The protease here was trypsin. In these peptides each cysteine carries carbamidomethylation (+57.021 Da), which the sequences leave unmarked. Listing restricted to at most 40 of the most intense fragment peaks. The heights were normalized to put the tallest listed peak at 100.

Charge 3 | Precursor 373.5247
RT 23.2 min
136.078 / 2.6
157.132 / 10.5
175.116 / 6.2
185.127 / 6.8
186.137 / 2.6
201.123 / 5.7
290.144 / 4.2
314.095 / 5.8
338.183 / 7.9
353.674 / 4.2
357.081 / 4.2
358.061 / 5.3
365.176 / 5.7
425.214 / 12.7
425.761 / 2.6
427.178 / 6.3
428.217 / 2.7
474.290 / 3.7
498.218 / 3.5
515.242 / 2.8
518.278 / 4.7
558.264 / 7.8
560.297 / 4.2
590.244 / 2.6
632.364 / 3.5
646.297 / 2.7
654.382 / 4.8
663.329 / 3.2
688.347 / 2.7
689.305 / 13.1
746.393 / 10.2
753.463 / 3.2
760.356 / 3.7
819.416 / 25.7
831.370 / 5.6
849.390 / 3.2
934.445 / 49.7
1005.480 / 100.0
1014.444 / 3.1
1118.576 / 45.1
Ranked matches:
1. LADLMERDR - secure, 99%
Modifications: none
Formula: C45H79N15O16S
Precursor mass error: -2.4 ppm
Cleavages seen: 6 of 8
Assignments: 1005.480 y8, 934.445 y7, 819.416 y6, 689.305 y5-NH3, 157.132 a2, 558.264 y4-NH3, 185.127 b2, 175.116 y1, 290.144 y2, 353.674 y5²⁺